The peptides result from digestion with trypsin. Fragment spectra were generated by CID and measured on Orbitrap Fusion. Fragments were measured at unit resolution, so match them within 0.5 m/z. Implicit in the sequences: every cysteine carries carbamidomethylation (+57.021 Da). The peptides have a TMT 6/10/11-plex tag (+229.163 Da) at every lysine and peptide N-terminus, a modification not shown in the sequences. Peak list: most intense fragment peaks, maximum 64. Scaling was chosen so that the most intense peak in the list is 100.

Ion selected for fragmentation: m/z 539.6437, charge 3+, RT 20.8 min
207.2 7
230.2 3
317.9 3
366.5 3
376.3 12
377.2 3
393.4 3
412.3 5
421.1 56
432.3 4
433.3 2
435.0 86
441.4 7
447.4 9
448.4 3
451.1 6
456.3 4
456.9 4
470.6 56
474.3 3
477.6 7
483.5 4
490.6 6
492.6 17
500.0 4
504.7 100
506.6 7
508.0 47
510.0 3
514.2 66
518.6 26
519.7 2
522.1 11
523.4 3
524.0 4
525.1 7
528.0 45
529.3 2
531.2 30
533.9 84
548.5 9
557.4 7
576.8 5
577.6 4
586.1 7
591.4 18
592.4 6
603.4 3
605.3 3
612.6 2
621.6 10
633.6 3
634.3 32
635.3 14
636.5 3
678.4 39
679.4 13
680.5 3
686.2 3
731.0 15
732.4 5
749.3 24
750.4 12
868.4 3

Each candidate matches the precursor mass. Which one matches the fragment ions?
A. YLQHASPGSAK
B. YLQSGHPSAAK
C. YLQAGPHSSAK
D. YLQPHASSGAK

The answer is D. How many b and y ions match? 12 for A, 12 for B, 11 for C and 19 for D.

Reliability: 0.99
Assignments: 435.0 -> b5++, 533.9 -> precursor-H2O+++, 514.2 -> b7++, 470.6 -> b6++, 678.4 -> y5, 634.3 -> b3, 749.3 -> y6, 591.4 -> y4, 492.6 -> y8++, 635.3 -> b3 M+1, 679.4 -> y5 M+1, 376.3 -> y1, 750.4 -> y6 M+1, 621.6 -> b10++, 548.5 -> b8-H2O++, 447.4 -> y2, 557.4 -> b8++, 592.4 -> y4 M+1, 448.4 -> y2 M+1, 377.2 -> y1 M+1